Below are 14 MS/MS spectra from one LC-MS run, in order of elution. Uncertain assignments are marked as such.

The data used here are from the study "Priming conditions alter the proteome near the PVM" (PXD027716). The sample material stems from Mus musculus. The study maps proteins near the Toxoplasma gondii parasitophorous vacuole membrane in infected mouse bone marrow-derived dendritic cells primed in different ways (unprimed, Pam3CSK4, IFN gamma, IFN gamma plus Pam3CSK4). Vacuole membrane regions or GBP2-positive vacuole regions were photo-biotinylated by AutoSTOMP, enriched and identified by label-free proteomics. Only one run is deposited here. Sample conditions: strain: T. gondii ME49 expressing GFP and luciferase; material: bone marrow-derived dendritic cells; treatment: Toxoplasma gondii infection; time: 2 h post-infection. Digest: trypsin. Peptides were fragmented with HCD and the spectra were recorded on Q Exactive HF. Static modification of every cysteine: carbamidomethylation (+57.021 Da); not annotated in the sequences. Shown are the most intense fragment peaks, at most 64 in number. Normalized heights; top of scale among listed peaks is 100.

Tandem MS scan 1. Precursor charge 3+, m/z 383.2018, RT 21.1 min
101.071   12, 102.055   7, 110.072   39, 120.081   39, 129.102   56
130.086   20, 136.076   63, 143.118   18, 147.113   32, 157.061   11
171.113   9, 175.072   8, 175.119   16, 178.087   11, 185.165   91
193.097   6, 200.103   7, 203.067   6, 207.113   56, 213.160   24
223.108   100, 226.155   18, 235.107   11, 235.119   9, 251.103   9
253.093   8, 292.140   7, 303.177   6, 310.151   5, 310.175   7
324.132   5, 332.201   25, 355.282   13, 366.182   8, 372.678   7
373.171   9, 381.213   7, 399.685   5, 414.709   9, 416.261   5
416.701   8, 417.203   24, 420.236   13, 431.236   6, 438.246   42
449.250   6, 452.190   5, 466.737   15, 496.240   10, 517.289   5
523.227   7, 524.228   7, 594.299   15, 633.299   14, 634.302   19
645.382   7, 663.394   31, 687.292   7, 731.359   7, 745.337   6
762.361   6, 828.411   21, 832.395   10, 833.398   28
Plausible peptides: {"SYSFPKPGHK": "high, 90%"}
Theoretical neutral mass: 1146.5822 Da
Intensity explained: 43%
Residues the ladder does not order: S1-Y2, S3-F4, P5-K6, P7-H9
Assignments: 110.072: immonium H | 120.081: immonium F | 129.102: y1-H2O | 130.086: y1-NH3 | 136.076: immonium Y | 147.113: y1 | 223.108: a2 | 251.103: b2 | 292.140: internal PGH | 332.201: y6++ | 420.236: y4-H2O | 438.246: y4 | 449.250: y8++ | 517.289: internal PKPGH | 663.394: y6
Apparently also in the isolation window: VLVAQHDAYK/3 at m/z 381.88, with 213.160: b2 | 310.175: y2 | 381.213: y3 | 496.240: y4 | 633.299: y5 | 832.395: y7

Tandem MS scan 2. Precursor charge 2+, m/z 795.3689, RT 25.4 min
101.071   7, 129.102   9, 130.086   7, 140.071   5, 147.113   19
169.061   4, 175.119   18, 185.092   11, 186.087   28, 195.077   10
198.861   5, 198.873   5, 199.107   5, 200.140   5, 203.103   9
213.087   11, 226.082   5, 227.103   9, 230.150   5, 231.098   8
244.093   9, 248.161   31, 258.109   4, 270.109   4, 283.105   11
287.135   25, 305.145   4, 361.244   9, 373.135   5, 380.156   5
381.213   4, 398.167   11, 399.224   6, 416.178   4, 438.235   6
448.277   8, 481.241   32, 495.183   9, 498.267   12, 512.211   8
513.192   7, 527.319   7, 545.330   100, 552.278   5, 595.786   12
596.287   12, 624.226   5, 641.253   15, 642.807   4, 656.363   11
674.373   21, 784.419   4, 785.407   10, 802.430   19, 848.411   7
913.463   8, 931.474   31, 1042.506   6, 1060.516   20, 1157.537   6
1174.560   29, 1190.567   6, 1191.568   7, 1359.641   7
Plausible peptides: {"ETGQNEEQEPSLTK": "very high, 99%"}
Theoretical neutral mass: 1588.7217 Da
Intensity explained: 75%
Residues the ladder does not order: E1-T2, G3-Q4
Assignments: 101.071: immonium Q | 129.102: y1-H2O | 130.086: y1-NH3 | 147.113: y1 | 185.092: internal PS | 186.087: internal GQ | 199.107: internal EP-CO | 203.103: a2 | 213.087: b2-H2O | 226.082: internal NE-H2O | 227.103: internal EP | 230.150: y2-H2O | 231.098: b2 | 244.093: internal NE | 248.161: y2 | 258.109: internal EQ | 270.109: b3-H2O | 287.135: internal TGQ | 361.244: y3 | 373.135: internal NEE | 398.167: b4-H2O | 399.224: internal PSLT | 416.178: b4 | 448.277: y4 | 512.211: b5-H2O | 513.192: b5-NH3 | 527.319: y5-H2O | 545.330: y5 | 641.253: b6-H2O | 642.807: y11-H2O++ | 656.363: y6-H2O | 674.373: y6 | 784.419: y7-H2O | 785.407: y7-NH3 | 802.430: y7 | 913.463: y8-H2O | 931.474: y8 | 1042.506: y9-H2O | 1060.516: y9 | 1157.537: y10-NH3 | 1174.560: y10 | 1359.641: y12

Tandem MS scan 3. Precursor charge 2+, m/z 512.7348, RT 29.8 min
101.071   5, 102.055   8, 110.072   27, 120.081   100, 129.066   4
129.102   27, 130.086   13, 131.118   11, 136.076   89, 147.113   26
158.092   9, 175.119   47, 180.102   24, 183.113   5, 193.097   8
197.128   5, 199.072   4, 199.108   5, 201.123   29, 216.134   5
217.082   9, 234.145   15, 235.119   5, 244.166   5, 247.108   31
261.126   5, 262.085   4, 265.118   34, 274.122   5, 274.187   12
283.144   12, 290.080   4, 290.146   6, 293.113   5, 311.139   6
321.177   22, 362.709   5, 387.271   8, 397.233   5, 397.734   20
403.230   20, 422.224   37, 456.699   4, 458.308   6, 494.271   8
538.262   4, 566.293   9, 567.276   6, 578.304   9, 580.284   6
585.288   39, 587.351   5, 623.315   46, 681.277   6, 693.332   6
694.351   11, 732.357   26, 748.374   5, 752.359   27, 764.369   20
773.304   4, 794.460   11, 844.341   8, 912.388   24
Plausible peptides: {"EYFYTSSK": "very high, 99%"}
Theoretical neutral mass: 1023.4549 Da
Intensity explained: 46%
Residues the ladder does not order: E1-Y2
Assignments: 102.055: a1 | 120.081: immonium F | 129.102: y1-H2O | 130.086: y1-NH3 | 136.076: immonium Y | 147.113: y1 | 216.134: y2-H2O | 234.145: y2 | 265.118: a2 | 283.144: internal YF-CO | 293.113: b2 | 311.139: internal YF | 321.177: y3 | 422.224: y4 | 567.276: y5-H2O | 585.288: y5 | 732.357: y6
Apparently also in the isolation window: YPHCTGGAAGYIDR/3 at m/z 513.23, with 175.119: y1 | 290.146: y2 | 403.230: y3 | 566.293: y4 | 623.315: y5 | 694.351: y6 | 773.304: b7 | 844.341: b8

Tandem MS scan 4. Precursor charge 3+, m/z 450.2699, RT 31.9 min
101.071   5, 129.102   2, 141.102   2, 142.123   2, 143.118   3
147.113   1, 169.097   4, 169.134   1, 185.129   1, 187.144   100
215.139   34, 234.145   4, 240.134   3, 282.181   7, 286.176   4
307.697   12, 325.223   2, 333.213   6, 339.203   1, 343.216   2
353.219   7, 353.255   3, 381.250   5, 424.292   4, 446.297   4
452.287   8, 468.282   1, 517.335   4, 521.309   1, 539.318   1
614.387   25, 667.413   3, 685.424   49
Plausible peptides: {"SPSSLPAKPLVPR": "low, 50%", "LSVKDRLGFVSK": "very low, 15%"}
Different peptides fit this precursor.
Assignments for the first candidate: 539.318: b11++
Apparently also in the isolation window: TIAPALVSK/2 at m/z 450.28, with 147.113: y1 | 215.139: b2 | 234.145: y2 | 286.176: b3 | 333.213: y3 | 446.297: y4 | 517.335: y5 | 614.387: y6 | 685.424: y7

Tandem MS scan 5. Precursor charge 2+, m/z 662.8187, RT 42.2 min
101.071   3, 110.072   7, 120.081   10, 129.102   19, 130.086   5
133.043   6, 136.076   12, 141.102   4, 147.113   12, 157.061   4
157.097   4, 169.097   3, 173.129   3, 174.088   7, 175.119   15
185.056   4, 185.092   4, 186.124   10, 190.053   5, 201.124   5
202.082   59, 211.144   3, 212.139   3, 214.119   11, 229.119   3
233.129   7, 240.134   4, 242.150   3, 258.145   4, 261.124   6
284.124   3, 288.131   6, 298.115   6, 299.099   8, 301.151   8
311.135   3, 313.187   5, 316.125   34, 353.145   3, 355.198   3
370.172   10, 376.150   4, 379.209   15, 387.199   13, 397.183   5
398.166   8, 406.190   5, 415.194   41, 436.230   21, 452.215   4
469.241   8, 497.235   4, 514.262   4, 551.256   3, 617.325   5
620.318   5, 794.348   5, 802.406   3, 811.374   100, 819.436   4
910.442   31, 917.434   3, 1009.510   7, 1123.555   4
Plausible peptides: {"NSNVVPYDFNR": "very high, 99%"}
Theoretical neutral mass: 1323.6208 Da
Intensity explained: 73%
Residues the ladder does not order: N1-S2, P6-Y7, F9-N10
Assignments: 120.081: immonium F | 136.076: immonium Y | 174.088: a2 | 175.119: y1 | 185.056: b2-NH3 | 186.124: internal NV-CO | 202.082: b2 | 214.119: internal NV | 233.129: internal PY-CO | 261.124: internal PY | 288.131: a3 | 298.115: b3-H2O | 299.099: b3-NH3 | 301.151: internal SNV | 313.187: internal NVV | 316.125: b3 | 376.150: internal PYD | 387.199: a4 | 397.183: b4-H2O | 398.166: b4-NH3 | 406.190: y6++ | 415.194: b4 | 436.230: y3 | 497.235: b5-NH3 | 514.262: b5 | 551.256: y4 | 794.348: y6-NH3 | 811.374: y6 | 910.442: y7 | 1009.510: y8 | 1123.555: y9

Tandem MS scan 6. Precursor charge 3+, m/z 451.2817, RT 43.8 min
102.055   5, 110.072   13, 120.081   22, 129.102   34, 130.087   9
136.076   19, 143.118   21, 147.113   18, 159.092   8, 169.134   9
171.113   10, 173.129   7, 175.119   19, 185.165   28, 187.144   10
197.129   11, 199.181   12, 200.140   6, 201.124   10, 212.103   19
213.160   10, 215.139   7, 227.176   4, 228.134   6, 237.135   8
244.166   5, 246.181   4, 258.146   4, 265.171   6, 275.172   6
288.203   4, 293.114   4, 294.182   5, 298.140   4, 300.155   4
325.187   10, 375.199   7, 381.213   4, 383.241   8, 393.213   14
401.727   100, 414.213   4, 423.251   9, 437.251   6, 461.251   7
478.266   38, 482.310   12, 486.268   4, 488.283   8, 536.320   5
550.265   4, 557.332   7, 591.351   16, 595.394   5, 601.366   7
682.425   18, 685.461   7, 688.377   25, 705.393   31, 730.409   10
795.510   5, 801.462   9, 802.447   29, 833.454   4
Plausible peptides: {"LKDSILSIVHVK": "high, 90%"}
Theoretical neutral mass: 1350.8235 Da
Intensity explained: 17%
Residues the ladder does not order: L1-I5
Assignments: 110.072: immonium H | 129.102: y1-H2O | 130.087: y1-NH3 | 147.113: y1 | 246.181: y2 | 383.241: y3 | 482.310: y4 | 557.332: b5 | 595.394: y5 | 682.425: y6 | 795.510: y7
Apparently also in the isolation window: GLEILAER/2 at m/z 450.76, with 171.113: b2 | 175.119: y1 | 300.155: b3 | 375.199: y3 | 488.283: y4 | 601.366: y5 | 730.409: y6

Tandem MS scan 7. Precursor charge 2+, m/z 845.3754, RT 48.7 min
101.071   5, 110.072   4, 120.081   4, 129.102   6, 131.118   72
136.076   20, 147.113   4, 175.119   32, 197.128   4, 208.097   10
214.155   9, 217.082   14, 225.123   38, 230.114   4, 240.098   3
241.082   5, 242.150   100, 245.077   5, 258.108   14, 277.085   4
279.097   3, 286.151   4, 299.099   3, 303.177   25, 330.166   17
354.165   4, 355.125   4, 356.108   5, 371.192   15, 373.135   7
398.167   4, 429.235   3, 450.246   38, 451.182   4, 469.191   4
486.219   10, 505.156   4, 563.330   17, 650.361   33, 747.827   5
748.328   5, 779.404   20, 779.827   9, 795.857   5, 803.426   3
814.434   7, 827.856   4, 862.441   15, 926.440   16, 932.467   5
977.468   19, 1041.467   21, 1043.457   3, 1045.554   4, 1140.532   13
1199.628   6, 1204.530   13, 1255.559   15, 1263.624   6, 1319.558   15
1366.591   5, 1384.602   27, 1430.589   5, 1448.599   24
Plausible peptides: {"LQEDYDM[Oxidation]ESLFQR": "very high, 99%"}
Theoretical neutral mass: 1688.7352 Da
Intensity explained: 78%
Residues the ladder does not order: L1-Q2
Assignments: 101.071: immonium Q | 120.081: immonium F | 136.076: immonium Y | 175.119: y1 | 214.155: a2 | 217.082: internal ES | 225.123: b2-NH3 | 230.114: internal QE-CO | 240.098: internal QE-H2O | 242.150: b2 | 245.077: internal ED | 258.108: internal QE | 277.085: internal M[Oxidation]E | 279.097: internal DY | 286.151: y2-NH3 | 303.177: y2 | 330.166: internal ESL | 354.165: b3-NH3 | 355.125: internal QED-H2O | 371.192: b3 | 373.135: internal QED | 450.246: y3 | 469.191: b4-NH3 | 486.219: b4 | 563.330: y4 | 650.361: y5 | 779.404: y6 | 779.827: y12-H2O++ | 862.441: y7-CH4SO | 926.440: y7 | 977.468: y8-CH4SO | 1041.467: y8 | 1140.532: y9-CH4SO | 1204.530: y9 | 1255.559: y10-CH4SO | 1319.558: y10 | 1384.602: y11-CH4SO | 1430.589: y11-H2O | 1448.599: y11

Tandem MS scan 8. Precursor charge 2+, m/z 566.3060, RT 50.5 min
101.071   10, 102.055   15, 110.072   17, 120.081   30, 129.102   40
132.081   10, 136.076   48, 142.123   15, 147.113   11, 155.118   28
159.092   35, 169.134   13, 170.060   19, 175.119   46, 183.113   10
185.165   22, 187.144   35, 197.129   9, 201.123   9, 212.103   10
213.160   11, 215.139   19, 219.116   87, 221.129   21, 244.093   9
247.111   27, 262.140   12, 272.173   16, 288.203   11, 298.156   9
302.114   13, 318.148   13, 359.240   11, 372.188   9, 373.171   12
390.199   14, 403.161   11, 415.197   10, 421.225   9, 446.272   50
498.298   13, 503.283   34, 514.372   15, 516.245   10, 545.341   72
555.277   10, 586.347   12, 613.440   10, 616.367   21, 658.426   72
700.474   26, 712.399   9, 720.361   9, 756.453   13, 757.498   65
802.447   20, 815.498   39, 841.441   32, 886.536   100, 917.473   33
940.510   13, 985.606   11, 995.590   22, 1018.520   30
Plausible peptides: {"ITDWILQDK": "very high, 99%"}
Theoretical neutral mass: 1130.5972 Da
Intensity explained: 25%
Residues the ladder does not order: none
Assignments: 101.071: immonium Q | 129.102: y1-H2O | 147.113: y1 | 159.092: immonium W | 187.144: a2 | 197.129: b2-H2O | 215.139: b2 | 262.140: y2 | 372.188: y3-H2O | 373.171: y3-NH3 | 390.199: y3 | 403.161: internal TDW | 415.197: internal DWI | 503.283: y4 | 516.245: b4 | 616.367: y5 | 802.447: y6 | 917.473: y7 | 1018.520: y8
Apparently also in the isolation window: M[Oxidation]VADSVLLLR/2 at m/z 566.82, with 175.119: y1 | 247.111: b2 | 288.203: y2 | 318.148: b3 | 514.372: y4 | 613.440: y5 | 700.474: y6 | 815.498: y7 | 886.536: y8 | 985.606: y9

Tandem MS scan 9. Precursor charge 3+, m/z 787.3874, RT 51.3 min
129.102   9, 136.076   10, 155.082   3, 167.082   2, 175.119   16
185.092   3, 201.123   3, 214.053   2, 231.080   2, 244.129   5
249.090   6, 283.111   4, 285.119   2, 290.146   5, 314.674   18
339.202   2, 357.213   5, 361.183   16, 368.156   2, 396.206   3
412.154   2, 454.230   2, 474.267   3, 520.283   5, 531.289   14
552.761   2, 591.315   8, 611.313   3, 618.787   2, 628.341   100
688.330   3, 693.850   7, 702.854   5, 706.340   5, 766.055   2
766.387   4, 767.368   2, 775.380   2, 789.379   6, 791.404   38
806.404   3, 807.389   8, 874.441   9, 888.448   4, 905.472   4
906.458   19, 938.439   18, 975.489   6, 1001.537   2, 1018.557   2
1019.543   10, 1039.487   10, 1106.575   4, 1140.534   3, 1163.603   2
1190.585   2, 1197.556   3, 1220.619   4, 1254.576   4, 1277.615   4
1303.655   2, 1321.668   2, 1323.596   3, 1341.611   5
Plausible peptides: {"KYVMSWIKPGMTM[Oxidation]IEICEK": "low, 60%"}
Assignments: 129.102: y1-H2O | 136.076: immonium Y | 396.206: y6++ | 791.404: y6 | 874.441: y7-CH4SO | 906.458: b15++ | 938.439: y7 | 975.489: y8-CH4SO | 1018.557: b8-H2O | 1019.543: b8-NH3 | 1039.487: y8

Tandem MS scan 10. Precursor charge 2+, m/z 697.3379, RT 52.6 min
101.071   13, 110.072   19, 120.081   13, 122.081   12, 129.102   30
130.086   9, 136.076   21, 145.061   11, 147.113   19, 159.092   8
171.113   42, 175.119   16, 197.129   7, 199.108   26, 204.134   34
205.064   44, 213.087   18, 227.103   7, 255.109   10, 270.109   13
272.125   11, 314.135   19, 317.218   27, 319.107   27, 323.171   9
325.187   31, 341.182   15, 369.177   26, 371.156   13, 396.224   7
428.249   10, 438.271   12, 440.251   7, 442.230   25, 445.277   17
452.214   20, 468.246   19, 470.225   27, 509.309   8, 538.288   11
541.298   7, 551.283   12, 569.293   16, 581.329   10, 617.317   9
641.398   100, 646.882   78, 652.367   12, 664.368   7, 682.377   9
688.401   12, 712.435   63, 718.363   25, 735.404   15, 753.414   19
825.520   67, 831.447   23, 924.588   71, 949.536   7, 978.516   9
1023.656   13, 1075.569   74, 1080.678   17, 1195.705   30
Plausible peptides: {"M[Oxidation]GNPFLTQWQR": "very high, 99%"}
Theoretical neutral mass: 1392.6609 Da
Intensity explained: 20%
Residues the ladder does not order: M1-G2, Q8-Q10
Assignments: 101.071: immonium Q | 120.081: immonium F | 159.092: immonium W | 175.119: y1 | 205.064: b2 | 255.109: b3-CH4SO | 319.107: b3 | 538.288: y8++ | 617.317: y4 | 718.363: y5 | 831.447: y6 | 978.516: y7 | 1075.569: y8

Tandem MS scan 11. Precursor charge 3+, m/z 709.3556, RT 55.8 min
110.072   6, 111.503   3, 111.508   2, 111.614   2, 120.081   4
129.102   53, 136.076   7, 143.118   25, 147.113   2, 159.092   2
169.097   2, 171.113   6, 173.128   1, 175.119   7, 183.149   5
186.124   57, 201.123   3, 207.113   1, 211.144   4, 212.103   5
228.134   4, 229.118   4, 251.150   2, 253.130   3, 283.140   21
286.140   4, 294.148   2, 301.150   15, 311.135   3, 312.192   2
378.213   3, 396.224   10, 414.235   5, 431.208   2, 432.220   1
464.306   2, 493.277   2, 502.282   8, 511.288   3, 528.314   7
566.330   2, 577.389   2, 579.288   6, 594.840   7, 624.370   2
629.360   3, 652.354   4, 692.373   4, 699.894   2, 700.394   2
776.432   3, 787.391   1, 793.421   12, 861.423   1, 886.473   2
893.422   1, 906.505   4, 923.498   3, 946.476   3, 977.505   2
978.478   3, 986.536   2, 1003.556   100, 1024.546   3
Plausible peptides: {"GIGIENIHYLNDGLWHM[Oxidation]K": "high, 90%"}
Theoretical neutral mass: 2125.0415 Da
Intensity explained: 25%
Residues the ladder does not order: G1-I2, E5-D12, G13-W15
Assignments: 110.072: immonium H | 129.102: y1-H2O | 136.076: immonium Y | 143.118: a2 | 147.113: y1 | 159.092: immonium W | 171.113: b2 | 228.134: b3 | 294.148: y2 | 431.208: y3 | 787.391: y6 | 861.423: y14-CH4SO++ | 893.422: y14++ | 946.476: y16-CH4SO++ | 978.478: y16++

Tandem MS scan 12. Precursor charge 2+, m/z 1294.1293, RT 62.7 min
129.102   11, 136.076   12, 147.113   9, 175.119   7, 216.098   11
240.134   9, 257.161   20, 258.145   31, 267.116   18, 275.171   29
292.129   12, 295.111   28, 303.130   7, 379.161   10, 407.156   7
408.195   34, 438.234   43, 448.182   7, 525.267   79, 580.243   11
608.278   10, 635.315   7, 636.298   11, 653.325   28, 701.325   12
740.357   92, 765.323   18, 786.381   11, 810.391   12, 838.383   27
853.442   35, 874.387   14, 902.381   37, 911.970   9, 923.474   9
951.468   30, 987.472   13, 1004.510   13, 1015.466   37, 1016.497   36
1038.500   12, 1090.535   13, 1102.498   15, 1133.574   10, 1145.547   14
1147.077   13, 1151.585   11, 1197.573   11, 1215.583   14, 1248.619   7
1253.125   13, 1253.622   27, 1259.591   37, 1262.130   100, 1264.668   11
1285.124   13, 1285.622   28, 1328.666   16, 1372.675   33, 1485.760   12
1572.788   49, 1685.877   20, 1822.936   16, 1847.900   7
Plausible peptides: {"M[Oxidation]FLGDNAHLSIINEYLSQSYQK": "very high, 99%"}
Theoretical neutral mass: 2586.2424 Da
Intensity explained: 92%
Residues the ladder does not order: M1-F2, G4-D5, N6-A7
Assignments: 129.102: y1-H2O | 136.076: immonium Y | 147.113: y1 | 216.098: internal SQ | 257.161: y2-H2O | 258.145: y2-NH3 | 267.116: a2 | 275.171: y2 | 292.129: internal YQ | 295.111: b2 | 303.130: internal SQS | 379.161: internal QSY | 407.156: internal NEY | 408.195: b3 | 438.234: y3 | 525.267: y4 | 580.243: b5 | 635.315: y5-H2O | 636.298: y5-NH3 | 653.325: y5 | 701.325: b7-CH4SO | 740.357: y6 | 765.323: b7 | 786.381: b14++ | 838.383: b8-CH4SO | 853.442: y7 | 874.387: a8 | 902.381: b8 | 911.970: y15++ | 951.468: b9-CH4SO | 987.472: a9 | 1004.510: y17++ | 1015.466: b9 | 1016.497: y8 | 1038.500: b10-CH4SO | 1090.535: y19++ | 1102.498: b10 | 1145.547: y9 | 1147.077: y20++ | 1151.585: b11-CH4SO | 1197.573: b11-H2O | 1215.583: b11 | 1259.591: y10 | 1262.130: precursor-CH4SO++ | 1264.668: b12-CH4SO | 1285.124: precursor-H2O++ | 1285.622: precursor-NH3++ | 1328.666: b12 | 1372.675: y11 | 1485.760: y12 | 1572.788: y13 | 1685.877: y14 | 1822.936: y15 | 1847.900: b16

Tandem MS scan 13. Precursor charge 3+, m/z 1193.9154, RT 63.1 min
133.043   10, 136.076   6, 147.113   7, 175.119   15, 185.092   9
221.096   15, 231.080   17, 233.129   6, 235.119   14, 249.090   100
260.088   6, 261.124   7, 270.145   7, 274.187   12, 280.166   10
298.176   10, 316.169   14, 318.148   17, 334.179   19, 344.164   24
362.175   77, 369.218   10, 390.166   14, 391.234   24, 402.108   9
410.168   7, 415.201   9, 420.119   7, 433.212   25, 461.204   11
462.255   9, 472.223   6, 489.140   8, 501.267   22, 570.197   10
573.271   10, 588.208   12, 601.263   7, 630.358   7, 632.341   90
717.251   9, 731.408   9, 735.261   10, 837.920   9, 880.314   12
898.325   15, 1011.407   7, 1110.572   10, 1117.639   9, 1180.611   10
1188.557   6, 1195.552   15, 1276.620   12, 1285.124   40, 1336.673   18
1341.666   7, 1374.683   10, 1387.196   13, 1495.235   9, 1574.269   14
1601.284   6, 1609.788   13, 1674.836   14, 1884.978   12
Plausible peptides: {"M[Oxidation]TIAGTTDTPTDVTHHPIPSEEDINFILNEVR": "high, 90%"}
Theoretical neutral mass: 3578.7199 Da
Intensity explained: 49%
Residues the ladder does not order: M1-T2, G5-T6, T7-D8, P10-H16, P17-I18, P19-D23, I24-I27, L28-E30
Assignments: 175.119: y1 | 185.092: b2-CH4SO | 221.096: a2 | 231.080: b2-H2O | 235.119: internal HP | 249.090: b2 | 274.187: y2 | 298.176: b3-CH4SO | 334.179: a3 | 344.164: b3-H2O | 362.175: b3 | 415.201: b4-H2O | 433.212: b4 | 472.223: b5-H2O | 573.271: b6-H2O | 630.358: y5 | 837.920: y14++ | 1117.639: y9 | 1336.673: y23++ | 1387.196: y24++ | 1495.235: y26++ | 1574.269: y28++ | 1601.284: y29-NH3++ | 1609.788: y29++ | 1674.836: y14 | 1884.978: y16
Apparently also in the isolation window: DGSCSVEYIPYEAGTYSLNVTYGGHQVPGSPFK/3 at m/z 1193.89, with 147.113: y1 | 260.088: b3 | 391.234: y3 | 420.119: b4 | 632.341: y6 | 731.408: y7 | 735.261: b7 | 898.325: b8 | 1011.407: b9 | 1110.572: y11 | 1374.683: y13

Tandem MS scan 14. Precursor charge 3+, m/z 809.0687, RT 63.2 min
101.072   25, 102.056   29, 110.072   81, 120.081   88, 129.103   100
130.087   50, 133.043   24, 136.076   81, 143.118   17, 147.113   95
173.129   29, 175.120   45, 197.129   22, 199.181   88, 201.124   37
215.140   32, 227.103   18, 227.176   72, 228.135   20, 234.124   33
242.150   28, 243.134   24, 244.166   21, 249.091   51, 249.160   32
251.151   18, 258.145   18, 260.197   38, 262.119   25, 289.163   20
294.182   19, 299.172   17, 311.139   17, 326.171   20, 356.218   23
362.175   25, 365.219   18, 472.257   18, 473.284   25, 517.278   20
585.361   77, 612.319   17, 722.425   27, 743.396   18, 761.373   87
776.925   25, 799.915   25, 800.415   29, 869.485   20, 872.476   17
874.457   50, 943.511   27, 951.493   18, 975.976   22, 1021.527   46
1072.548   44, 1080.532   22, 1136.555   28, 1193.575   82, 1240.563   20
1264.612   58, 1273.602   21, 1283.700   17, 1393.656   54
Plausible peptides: {"M[Oxidation]TLLHFLAELCENDHPEVLK": "very high, 99%"}
Theoretical neutral mass: 2424.1818 Da
Intensity explained: 39%
Residues the ladder does not order: M1-T2, F6-L7, N13-D14, P16-V18
Assignments: 102.056: immonium E | 110.072: immonium H | 120.081: immonium F | 129.103: y1-H2O | 130.087: y1-NH3 | 133.043: immonium C(cam) | 147.113: y1 | 249.091: b2 | 260.197: y2 | 326.171: internal PEV | 362.175: b3 | 472.257: b8++ | 585.361: y5 | 612.319: b5 | 722.425: y6 | 872.476: b7 | 943.511: b8 | 951.493: y8 | 975.976: y16++ | 1072.548: b9 | 1080.532: y9 | 1240.563: y10